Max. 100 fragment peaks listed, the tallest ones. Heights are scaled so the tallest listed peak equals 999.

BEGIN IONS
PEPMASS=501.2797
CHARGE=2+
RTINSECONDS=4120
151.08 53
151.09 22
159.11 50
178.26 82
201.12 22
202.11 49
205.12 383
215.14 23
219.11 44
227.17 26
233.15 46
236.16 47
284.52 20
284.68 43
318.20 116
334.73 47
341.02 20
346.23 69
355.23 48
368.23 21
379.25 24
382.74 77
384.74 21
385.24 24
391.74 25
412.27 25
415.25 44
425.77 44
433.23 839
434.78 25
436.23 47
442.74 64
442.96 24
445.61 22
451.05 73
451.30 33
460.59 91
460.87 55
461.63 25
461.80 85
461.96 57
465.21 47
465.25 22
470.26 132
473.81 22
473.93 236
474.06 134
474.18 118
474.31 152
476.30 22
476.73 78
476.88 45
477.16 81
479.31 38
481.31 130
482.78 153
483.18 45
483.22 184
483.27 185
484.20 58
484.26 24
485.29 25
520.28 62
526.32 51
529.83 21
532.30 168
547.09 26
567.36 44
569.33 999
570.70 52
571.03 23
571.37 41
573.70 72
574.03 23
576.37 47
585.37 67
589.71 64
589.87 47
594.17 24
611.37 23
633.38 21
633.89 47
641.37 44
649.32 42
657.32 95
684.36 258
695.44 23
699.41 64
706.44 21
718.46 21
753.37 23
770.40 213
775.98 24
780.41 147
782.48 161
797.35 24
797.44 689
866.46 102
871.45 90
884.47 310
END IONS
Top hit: ILNEVDISV
Certainty: firm
Not ruled out: none
Monoisotopic mass: 1000.5441 Da
Mass error: +0.8 ppm
Explained intensity: 46%
Assigned peaks: 201.12 int. IS, 205.12 y2, 227.17 b2, 318.20 y3, 433.23 y4, 470.26 b4, 532.30 y5, 569.33 b5, 684.36 b6, 780.41 b7-NH3, 797.44 b7, 866.46 b8-H2O, 884.47 b8

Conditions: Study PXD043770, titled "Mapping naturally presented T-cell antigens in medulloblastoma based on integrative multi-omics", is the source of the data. Sample from Homo sapiens. Conditions of this sample: material: brain tumor tissue; clinical group: medulloblastoma; extract: HLA class I immunoprecipitation (W6/32). No digest: the peptides were measured without adding a protease. Tandem mass spectra were obtained on Orbitrap Fusion Lumos by means of CID fragmentation.